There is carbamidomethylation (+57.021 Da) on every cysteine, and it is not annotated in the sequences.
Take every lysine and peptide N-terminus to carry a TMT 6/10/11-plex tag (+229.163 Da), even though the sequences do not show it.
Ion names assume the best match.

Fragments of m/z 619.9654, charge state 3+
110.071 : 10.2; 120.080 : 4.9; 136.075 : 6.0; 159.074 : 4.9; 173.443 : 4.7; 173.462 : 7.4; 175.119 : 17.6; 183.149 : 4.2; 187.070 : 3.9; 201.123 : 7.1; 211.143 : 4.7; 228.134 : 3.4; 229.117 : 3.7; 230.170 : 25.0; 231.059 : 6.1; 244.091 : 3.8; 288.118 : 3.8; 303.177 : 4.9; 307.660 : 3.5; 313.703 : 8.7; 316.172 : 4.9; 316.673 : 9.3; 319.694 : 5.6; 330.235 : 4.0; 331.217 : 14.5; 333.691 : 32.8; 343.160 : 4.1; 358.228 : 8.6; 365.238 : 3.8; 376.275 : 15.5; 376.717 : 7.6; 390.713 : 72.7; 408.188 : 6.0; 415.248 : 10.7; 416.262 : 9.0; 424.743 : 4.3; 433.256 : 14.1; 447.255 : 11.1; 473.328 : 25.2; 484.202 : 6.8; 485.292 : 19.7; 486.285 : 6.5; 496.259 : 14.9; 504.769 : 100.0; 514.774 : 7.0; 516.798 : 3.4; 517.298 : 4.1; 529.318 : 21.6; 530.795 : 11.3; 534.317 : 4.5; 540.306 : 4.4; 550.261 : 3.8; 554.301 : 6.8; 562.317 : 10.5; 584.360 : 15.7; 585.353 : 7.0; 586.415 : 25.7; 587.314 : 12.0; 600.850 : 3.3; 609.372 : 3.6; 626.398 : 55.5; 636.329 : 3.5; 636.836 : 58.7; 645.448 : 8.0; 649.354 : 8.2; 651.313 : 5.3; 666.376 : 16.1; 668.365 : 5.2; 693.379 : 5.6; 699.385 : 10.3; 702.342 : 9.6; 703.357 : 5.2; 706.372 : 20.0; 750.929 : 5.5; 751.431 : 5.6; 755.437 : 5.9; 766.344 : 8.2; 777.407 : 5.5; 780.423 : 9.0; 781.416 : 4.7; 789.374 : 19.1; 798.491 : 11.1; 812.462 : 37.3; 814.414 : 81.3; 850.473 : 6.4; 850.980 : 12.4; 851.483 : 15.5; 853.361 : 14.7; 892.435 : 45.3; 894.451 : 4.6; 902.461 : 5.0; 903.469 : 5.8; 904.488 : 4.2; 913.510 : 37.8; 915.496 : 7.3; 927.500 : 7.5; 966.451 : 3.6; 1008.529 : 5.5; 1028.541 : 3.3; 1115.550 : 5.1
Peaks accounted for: 892.44 is b7 | 230.17 is whole tag | 706.37 is b5 | 789.37 is y7-CH4SO | 175.12 is y1 | 853.36 is y7 | 587.31 is y5-CH4SO | 415.25 is b2 | 562.32 is b3 | 702.34 is y6-CH4SO | 766.34 is y6 | 649.35 is b4 | 777.41 is b6 | 651.31 is y5 | 902.46 is y8-CH4SO | 120.08 is imm. F | 534.32 is a3 | 550.26 is y4 | 966.45 is y8
Top candidate: ANFSGADLSDTLM(+15.99)DR, fairly confident
Mods: oxidation on M13
Chemical formula: C74[13C]4H125N20[15N]O29S
Precursor error: -1.8 ppm
Bonds covered: 11 of 14
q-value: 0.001
Neutral mass: 1856.874 Da
Order not shown by the fragments: A1-N2, L12-D14

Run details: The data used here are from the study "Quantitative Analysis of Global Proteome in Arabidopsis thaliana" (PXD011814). organism=Arabidopsis thaliana. Sample details: material: seedling. Peptides were generated by digestion with trypsin. Fragmentation by HCD; spectra measured on Q Exactive.